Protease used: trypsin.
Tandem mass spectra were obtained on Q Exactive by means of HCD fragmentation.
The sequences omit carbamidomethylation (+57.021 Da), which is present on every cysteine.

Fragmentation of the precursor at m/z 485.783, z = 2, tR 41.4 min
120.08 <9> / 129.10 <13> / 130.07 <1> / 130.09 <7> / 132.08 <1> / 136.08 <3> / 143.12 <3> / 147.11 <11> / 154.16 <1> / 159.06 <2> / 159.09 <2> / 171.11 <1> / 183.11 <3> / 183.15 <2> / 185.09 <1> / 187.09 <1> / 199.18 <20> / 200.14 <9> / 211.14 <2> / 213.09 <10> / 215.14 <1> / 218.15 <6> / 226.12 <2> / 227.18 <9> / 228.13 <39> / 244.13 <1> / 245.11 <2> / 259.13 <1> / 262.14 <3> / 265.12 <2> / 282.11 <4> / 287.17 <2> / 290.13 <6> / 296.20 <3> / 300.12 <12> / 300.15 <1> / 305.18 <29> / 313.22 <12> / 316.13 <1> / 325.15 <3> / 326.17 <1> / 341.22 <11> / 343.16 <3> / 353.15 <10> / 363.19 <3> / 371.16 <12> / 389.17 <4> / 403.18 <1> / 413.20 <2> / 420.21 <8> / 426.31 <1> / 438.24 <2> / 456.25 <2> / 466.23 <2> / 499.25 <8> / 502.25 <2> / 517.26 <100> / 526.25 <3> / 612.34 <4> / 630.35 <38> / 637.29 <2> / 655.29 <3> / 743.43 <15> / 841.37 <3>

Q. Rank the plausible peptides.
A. GGIIIPDSAK (prob. 0.99)

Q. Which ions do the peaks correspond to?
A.
129.10  y1-H2O
130.09  y1-NH3
143.12  internal GI-CO
147.11  y1
171.11  internal GI
183.15  internal IP-CO
185.09  internal PD-CO
199.18  internal II-CO
200.14  a3
211.14  internal IP
213.09  internal PD
218.15  y2
227.18  internal II
228.13  b3
259.13  y5++
282.11  internal PDS-H2O
287.17  y3-H2O
300.12  internal PDS
305.18  y3
313.22  a4
326.17  internal IPD
341.22  b4
371.16  internal PDSA
403.18  y4-NH3
413.20  internal IPDS
420.21  y4
499.25  y5-H2O
517.26  y5
612.34  y6-H2O
630.35  y6
743.43  y7

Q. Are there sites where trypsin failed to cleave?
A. There are none.

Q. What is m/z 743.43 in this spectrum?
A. m/z 743.43 = y7; the last 7 residues (IIPDSAK), charge 1+.

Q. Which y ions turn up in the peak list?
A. y1, y2, y3, y4, y5, y6 and y7.